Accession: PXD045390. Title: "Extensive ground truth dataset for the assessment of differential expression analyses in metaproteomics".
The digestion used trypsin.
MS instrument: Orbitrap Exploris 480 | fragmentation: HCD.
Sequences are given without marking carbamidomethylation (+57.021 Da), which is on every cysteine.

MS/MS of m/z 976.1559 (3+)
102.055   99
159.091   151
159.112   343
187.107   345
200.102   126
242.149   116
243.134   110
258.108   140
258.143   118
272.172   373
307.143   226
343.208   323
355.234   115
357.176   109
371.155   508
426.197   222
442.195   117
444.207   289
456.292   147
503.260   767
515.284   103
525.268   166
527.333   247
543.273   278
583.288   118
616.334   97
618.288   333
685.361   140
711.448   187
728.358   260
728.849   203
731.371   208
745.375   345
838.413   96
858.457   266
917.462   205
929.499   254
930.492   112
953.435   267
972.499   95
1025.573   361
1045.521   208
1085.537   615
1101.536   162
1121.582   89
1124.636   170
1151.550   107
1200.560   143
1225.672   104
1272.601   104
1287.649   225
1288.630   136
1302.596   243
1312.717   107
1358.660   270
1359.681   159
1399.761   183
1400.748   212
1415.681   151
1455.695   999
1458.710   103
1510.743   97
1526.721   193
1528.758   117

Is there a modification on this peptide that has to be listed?
Modifications to report: none.

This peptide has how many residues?
A total of 27 residues.

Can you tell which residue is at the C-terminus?
That is lysine (K).

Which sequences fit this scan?
SVAGEVPLYEIELAPSADPAWIDPVCK - very high

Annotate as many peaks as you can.
307.143 -> y2+ | 503.260 -> y4+ | 618.288 -> y5+ | 731.371 -> y6+ | 917.462 -> y7+ | 1085.537 -> y9+ | 1200.560 -> y10+ | 1358.660 -> y12+ | 1455.695 -> y13+ | 728.358 -> y13++ | 1526.721 -> y14+ | 187.107 -> b2+ | 258.143 -> b3+ | 444.207 -> b5+ | 543.273 -> b6+ | 1045.521 -> b10+ | 1287.649 -> b12+ | 1400.748 -> b13+ | 426.197 -> b5-H2O+ | 525.268 -> b6-H2O+ | 159.112 -> a2+ | 515.284 -> a6+ | 243.134 -> internal EI | 258.108 -> internal AGE | 357.176 -> internal VAGE | 371.155 -> internal PSAD | 583.288 -> internal PAWID | 616.334 -> internal PLYEI | 745.375 -> internal PLYEIE | 102.055 -> immonium E | 159.091 -> immonium W
Likely interfering peptide: AGLIQDSPNYQDIISSTVDAQALALAPR (3+, m/z 976.50): 242.149 -> b3+ | 272.172 -> y2+ | 343.208 -> y3+ | 355.234 -> b4+ | 456.292 -> y4+ | 711.448 -> y7+ | 1025.573 -> y10+ | 1124.636 -> y11+ | 1302.596 -> b12+ | 1312.717 -> y13+ | 1415.681 -> b13+ | 1528.758 -> b14+